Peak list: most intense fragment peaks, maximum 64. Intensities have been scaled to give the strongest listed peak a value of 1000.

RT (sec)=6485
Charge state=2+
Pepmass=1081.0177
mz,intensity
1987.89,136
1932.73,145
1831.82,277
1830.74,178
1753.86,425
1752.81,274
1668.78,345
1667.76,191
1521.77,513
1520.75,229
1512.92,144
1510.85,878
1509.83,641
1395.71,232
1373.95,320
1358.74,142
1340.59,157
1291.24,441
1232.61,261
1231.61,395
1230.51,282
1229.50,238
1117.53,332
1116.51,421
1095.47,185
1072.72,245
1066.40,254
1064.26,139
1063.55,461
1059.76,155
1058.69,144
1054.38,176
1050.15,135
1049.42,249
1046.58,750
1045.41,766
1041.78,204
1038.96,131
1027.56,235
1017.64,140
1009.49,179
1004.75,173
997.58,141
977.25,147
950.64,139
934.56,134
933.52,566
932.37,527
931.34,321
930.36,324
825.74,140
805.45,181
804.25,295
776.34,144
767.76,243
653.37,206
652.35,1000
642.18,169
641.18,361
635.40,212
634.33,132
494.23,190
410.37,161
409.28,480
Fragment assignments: 409.28: y3, 652.35: y5, 930.36: y7, 1116.51: y8, 1229.50: y9, 1520.75: y11, 1667.76: y12, 1830.74: y13, 494.23: b2, 641.18: b3, 804.25: b4, 932.37: b5, 1045.41: b6, 1231.61: b7, 1509.83: b9, 1752.81: b11, 634.33: y5-H2O, 635.40: y5-NH3, 1340.59: y10-NH3, 1027.56: b6-H2O, 776.34: a4, 1017.64: a6, 410.37: y3 13C, 642.18: b3 13C, 653.37: y5 13C, 1117.53: y8 13C, 1232.61: b7 13C
Peptide matches:
1. [+229.1629]-TYFYQLWYDQDYAR [almost certain]
Molecular formula: C101[13C]4H138N21[15N]O28; Mass error: +2.5 ppm; Share of listed intensity explained: 47%; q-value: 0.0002; From protein: DNA (cytosine-5)-methyltransferase 1 (DNMT1, P26358); Taxon: Homo sapiens; Observed mass: 2160.021 Da; Stretches of unproven order: Y8-D9, Q10-D11, Y12-R14

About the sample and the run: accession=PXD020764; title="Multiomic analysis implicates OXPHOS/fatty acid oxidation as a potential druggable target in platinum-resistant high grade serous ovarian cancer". organism=Homo sapiens. Sample details: material: cells; health: high grade serous ovarian cancer; extract: acetyl-lysine peptide enrichment (acetylome); multiplexed conditions: cell line pairs (platinum-sensitive and resistant), carboplatin 8 h, 24 h or vehicle, plus bridge channel. The digest was prepared with trypsin. Acquired on Orbitrap Fusion with CID. Low-resolution MS/MS; allow 0.5 m/z on fragment masses.